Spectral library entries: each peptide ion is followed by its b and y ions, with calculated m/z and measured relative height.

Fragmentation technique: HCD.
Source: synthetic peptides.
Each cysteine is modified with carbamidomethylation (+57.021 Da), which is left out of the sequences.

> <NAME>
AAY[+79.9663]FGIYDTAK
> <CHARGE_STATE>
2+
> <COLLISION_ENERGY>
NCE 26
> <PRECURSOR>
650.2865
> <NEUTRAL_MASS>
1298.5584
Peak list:
143.081,0.310 b2
147.113,0.060 y1
218.150,0.050 y2
319.198,0.120 y3
386.111,1.000 b3
434.225,0.150 y4
533.180,0.170 b4
579.249,0.050 y9++
590.201,0.140 b5
597.288,0.490 y5
614.768,0.360 y10++
703.285,0.120 b6
710.372,0.160 y6
767.393,0.910 y7
866.348,0.030 b7
914.462,0.850 y8
981.375,0.020 b8
1082.423,0.010 b9
1157.491,0.630 y9
1228.529,0.030 y10

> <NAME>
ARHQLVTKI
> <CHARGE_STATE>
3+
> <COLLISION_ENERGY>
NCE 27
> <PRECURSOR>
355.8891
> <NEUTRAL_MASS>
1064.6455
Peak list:
132.102,0.460 y1
183.106,0.230 b3++
228.146,0.460 b2
230.660,0.020 y4++
247.135,1.000 b4++
260.197,0.400 y2
303.677,0.690 b5++
353.211,0.280 b6++
361.245,0.410 y3
365.204,0.920 b3
403.735,0.140 b7++
419.761,0.020 y7++
460.313,0.320 y4
467.783,0.070 b8++
493.263,0.740 b4
573.397,0.110 y5
606.347,0.400 b5
705.415,0.330 b6
806.463,0.110 b7

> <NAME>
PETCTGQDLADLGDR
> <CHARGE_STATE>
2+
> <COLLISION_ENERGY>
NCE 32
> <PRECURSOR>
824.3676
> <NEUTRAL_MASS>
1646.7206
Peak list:
175.119,0.380 y1
227.103,0.830 b2
290.146,0.060 y2
328.150,0.530 b3
347.167,0.350 y3
460.251,0.840 y4
488.181,0.200 b4
575.278,0.340 y5
589.229,0.070 b5
646.315,0.350 y6
660.796,0.030 y12++
711.320,0.150 y13++
759.400,0.530 y7
774.309,0.060 b7
874.427,0.520 y8
889.336,0.150 b8
1002.485,0.190 y9
1059.506,1.000 y10
1073.457,0.030 b10
1160.554,0.690 y11
1188.484,0.110 b11
1320.585,0.420 y12
1421.633,0.600 y13
1550.675,0.080 y14

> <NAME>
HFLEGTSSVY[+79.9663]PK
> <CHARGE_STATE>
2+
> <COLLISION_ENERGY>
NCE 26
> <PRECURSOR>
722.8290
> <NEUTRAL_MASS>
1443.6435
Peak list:
147.113,0.140 y1
244.166,0.310 y2
285.135,0.970 b2
398.219,0.160 b3
487.195,0.210 y3
527.261,0.180 b4
586.264,0.050 y4
649.776,0.040 b11++
673.296,0.050 y5
760.328,0.060 y6
918.397,0.350 y8
958.463,0.050 b9
1047.439,0.230 y9
1160.523,1.000 y10
1201.493,0.320 b10
1307.592,0.280 y11

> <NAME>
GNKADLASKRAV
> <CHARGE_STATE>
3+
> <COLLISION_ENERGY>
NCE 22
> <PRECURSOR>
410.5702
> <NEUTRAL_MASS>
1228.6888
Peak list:
172.072,0.120 b2
237.163,0.020 y4++
243.619,0.010 b5++
280.679,0.190 y5++
300.161,0.050 b6++
316.198,0.160 y6++
335.680,0.030 b7++
345.224,0.060 y3
371.204,0.040 b4
372.740,1.000 y7++
430.253,0.110 y8++
465.772,0.900 y9++
473.319,0.110 y4
486.231,0.460 b5
529.819,0.830 y10++
560.352,0.470 y5
586.841,0.020 y11++
599.315,0.200 b6
631.389,0.120 y6
670.352,0.040 b7
744.473,0.010 y7
859.500,0.010 y8

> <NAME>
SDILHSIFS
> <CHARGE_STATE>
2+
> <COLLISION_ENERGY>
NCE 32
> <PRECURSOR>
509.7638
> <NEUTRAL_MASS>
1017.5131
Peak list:
106.050,0.897 y1
203.066,0.351 b2
253.118,0.701 y2
316.150,0.217 b3
566.293,0.639 b5
653.325,1.000 b6
766.409,0.340 b7
913.478,0.289 b8

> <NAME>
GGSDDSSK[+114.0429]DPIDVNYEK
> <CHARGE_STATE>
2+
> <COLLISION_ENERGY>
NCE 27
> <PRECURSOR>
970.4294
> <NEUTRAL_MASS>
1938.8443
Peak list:
147.113,0.080 y1
202.082,0.020 b3
276.155,0.130 y2
317.109,0.030 b4
432.136,0.090 b5
439.219,0.170 y3
519.168,0.080 b6
553.262,0.390 y4
606.200,0.050 b7
652.330,0.260 y5
667.833,0.020 y10++
711.349,0.040 y11++
751.324,0.020 b14++
754.865,0.060 y12++
767.357,0.370 y6
812.378,0.050 y13++
832.855,0.010 b15++
848.338,0.210 b8
869.892,0.030 y14++
880.441,0.040 y7
913.408,0.270 y15++
941.919,0.080 y16++
963.365,0.510 b9
977.494,1.000 y8
1092.521,0.480 y9
1173.502,0.140 b11
1288.529,0.100 b12
1334.659,0.110 y10
1387.597,0.130 b13
1421.691,0.110 y11
1501.640,0.030 b14
1508.723,0.060 y12
1623.750,0.020 y13

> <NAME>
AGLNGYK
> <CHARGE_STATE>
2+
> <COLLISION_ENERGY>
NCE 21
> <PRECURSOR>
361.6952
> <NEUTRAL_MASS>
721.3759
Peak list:
129.066,0.210 b2
147.113,0.060 y1
242.150,0.060 b3
297.666,0.140 y5++
310.176,0.030 y2
326.177,0.040 y6++
356.193,0.020 b4
367.198,0.150 y3
481.241,0.500 y4
594.325,0.460 y5
651.346,1.000 y6

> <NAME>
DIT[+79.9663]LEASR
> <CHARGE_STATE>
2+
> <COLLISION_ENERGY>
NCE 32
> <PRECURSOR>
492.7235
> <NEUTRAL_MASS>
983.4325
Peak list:
175.119,0.120 y1
229.118,0.150 b2
262.151,0.080 y2
288.161,0.050 y5++
333.188,0.370 y3
410.132,0.110 b3
462.231,1.000 y4
575.315,0.460 y5
756.329,0.070 y6

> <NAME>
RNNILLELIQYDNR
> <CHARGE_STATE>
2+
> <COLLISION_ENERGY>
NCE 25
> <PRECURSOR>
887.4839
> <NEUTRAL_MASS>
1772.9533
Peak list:
175.119,0.050 y1
289.162,1.000 y2
404.189,0.020 y3
498.278,0.030 b4
604.362,0.020 b10++
611.362,0.020 b5
695.311,0.020 y5
724.446,0.030 b6
853.489,0.090 b7
921.479,0.080 y7
966.573,0.030 b8
1079.657,0.060 b9
1163.605,0.020 y9
1207.716,0.040 b10
1276.690,0.010 y10
1370.779,0.030 b11
1389.774,0.020 y11
1485.806,0.600 b12
1503.817,0.020 y12
1599.849,0.040 b13
1617.859,0.060 y13

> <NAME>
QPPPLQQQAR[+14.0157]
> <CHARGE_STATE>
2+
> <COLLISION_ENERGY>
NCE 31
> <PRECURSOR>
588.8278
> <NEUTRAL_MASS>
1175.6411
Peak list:
189.135,0.030 y1
226.119,0.010 b2
260.172,0.020 y2
388.230,0.040 y3
427.746,0.130 y7++
476.272,1.000 y8++
516.289,0.110 y4
524.799,0.050 y9++
644.347,0.110 y5
757.432,0.050 y6
854.484,0.230 y7
951.537,0.570 y8

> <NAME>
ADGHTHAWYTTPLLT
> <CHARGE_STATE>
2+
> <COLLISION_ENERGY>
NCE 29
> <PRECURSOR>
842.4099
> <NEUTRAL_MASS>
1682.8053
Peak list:
120.066,0.080 y1
233.150,0.570 y2
346.234,0.040 y3
381.152,0.090 b4
438.691,0.190 b8++
443.286,1.000 y4
482.199,0.120 b5
520.223,0.310 b9++
544.334,0.140 y5
570.747,0.170 b10++
619.258,0.270 b6
621.270,0.350 b11++
669.797,0.200 b12++
690.295,0.700 b7
726.339,0.330 b13++
782.881,0.160 b14++
876.375,0.560 b8
1039.438,0.440 b9
1140.486,0.130 b10
1241.533,0.360 b11
1451.670,0.170 b13

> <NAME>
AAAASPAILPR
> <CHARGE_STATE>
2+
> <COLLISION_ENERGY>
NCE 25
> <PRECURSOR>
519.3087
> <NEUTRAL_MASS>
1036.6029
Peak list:
143.081,0.220 b2
214.119,0.360 b3
272.172,0.080 y2
285.156,0.180 b4
333.719,0.280 y6++
372.188,0.230 b5
377.235,0.180 y7++
385.256,0.120 y3
448.272,0.030 y9++
483.790,0.020 y10++
498.340,0.050 y4
540.278,0.010 b7
569.377,0.050 y5
653.362,0.030 b8
666.430,1.000 y6
753.462,0.450 y7
766.446,0.010 b9
824.499,0.210 y8
895.536,0.140 y9